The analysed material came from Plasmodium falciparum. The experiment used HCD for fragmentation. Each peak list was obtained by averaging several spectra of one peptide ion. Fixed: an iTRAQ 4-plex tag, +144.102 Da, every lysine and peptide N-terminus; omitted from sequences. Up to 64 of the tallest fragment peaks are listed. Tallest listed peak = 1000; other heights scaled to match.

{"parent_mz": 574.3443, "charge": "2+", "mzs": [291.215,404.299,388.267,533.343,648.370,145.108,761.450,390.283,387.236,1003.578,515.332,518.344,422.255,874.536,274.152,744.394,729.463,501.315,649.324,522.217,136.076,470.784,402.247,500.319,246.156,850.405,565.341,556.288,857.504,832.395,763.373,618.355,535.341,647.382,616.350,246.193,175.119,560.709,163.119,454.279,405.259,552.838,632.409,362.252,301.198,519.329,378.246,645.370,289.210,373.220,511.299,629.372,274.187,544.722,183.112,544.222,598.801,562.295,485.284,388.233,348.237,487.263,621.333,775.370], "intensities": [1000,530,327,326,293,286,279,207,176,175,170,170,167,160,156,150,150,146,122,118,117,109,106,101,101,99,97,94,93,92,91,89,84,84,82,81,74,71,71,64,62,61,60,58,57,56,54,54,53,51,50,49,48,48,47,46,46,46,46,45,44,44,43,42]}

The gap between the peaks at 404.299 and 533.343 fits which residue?
With a residue mass of 129.043, glutamate (E) matches the gap of 129.044.

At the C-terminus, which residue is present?
Lysine, written K.

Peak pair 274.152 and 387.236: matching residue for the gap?
Observed 113.084, residue mass 113.084, matched to leucine or isoleucine (L/I).

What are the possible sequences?
1. EILDEIK, 0.99

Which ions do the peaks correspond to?
291.215 [y1], 404.299 [y2], 533.343 [y3], 648.370 [y4], 761.450 [y5], 874.536 [y6], 274.152 [b1], 387.236 [b2], 500.319 [b3], 744.394 [b5], 274.187 [y1-NH3], 515.332 [y3-H2O], 246.156 [a1], 565.341 [prec-H2O++], 145.108 [intact tag], 388.233 [b2 isotope]